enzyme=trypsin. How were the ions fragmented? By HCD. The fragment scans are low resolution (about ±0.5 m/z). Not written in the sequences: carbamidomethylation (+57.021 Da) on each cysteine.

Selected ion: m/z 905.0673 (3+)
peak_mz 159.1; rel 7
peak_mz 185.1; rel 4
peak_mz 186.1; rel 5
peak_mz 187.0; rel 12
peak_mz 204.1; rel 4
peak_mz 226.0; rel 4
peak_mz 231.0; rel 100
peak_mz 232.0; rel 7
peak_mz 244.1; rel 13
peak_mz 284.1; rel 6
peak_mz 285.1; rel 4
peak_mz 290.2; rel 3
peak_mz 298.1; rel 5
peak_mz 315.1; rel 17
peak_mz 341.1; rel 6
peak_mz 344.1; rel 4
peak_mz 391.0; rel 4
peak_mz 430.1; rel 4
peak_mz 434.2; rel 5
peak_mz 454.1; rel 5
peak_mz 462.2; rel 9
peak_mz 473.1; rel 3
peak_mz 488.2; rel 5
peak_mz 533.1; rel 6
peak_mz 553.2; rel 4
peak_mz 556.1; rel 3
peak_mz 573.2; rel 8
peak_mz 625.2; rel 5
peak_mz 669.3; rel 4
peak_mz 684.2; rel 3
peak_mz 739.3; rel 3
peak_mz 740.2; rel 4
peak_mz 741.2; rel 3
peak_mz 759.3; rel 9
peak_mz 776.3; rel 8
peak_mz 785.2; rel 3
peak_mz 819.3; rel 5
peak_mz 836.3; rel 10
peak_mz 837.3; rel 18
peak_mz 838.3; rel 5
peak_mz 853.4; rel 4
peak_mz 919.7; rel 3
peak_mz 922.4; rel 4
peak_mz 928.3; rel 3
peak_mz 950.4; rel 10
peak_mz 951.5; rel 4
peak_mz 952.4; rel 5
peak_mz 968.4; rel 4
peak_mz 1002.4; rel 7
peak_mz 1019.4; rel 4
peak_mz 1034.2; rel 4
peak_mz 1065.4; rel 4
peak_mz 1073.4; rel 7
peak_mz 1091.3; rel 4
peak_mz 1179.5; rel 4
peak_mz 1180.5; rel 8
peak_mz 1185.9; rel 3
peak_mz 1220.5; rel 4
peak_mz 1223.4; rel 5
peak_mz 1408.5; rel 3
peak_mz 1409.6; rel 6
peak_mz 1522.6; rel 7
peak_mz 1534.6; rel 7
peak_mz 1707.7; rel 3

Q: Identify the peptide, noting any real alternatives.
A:
  ADQFANEWGQSGKDPNHFGPADLPD (very strong)

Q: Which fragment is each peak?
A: 187.0 b2, 231.0 y2, 298.1 b3-17, 315.1 b3, 344.1 y3, 434.2 a4, 462.2 b4, 533.1 b5, 684.2 y7, 740.2 y14^2+, 776.3 b7, 837.3 y23-18^3+ or y23-17^3+, 950.4 y9-18, 951.5 y9-18 isotope, 968.4 y9, 1002.4 b9-17, 1019.4 b9, 1179.5 y11, 1534.6 b14

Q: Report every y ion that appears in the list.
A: y2, y3, y7, y9, y11 and y14.

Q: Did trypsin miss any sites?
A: The count is 1, after K13.